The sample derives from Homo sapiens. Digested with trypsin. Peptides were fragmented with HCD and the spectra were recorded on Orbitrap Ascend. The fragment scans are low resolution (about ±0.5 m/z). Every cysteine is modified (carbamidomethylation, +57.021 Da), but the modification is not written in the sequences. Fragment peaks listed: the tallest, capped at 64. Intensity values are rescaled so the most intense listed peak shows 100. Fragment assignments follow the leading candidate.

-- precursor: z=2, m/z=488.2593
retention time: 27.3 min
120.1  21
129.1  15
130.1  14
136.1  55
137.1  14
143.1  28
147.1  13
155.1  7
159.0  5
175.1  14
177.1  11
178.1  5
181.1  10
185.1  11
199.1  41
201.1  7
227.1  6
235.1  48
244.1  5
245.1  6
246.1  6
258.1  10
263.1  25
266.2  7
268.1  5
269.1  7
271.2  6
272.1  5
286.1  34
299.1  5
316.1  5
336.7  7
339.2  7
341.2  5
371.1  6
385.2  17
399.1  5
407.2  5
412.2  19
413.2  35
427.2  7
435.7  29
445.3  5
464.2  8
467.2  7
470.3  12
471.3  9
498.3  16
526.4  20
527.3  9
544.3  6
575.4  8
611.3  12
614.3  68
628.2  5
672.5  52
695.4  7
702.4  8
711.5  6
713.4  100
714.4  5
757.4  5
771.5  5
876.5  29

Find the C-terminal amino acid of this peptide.
Arginine, i.e. R.

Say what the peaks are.
185.1: y1, 412.2: y3, 614.3: y5, 713.4: y6, 876.5: y7, 263.1: b2, 695.4: y6-H2O, 245.1: b2-H2O, 235.1: a2, 136.1: imm. Y, 714.4: y6 isotope

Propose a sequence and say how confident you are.
VYVSDNIR(+10.01) (high)

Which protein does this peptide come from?
Nuclear pore membrane glycoprotein 210 (NUP210, Q8TEM1), residues 380 to 387.

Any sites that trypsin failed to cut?
Missed cleavages: none.

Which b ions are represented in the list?
b2.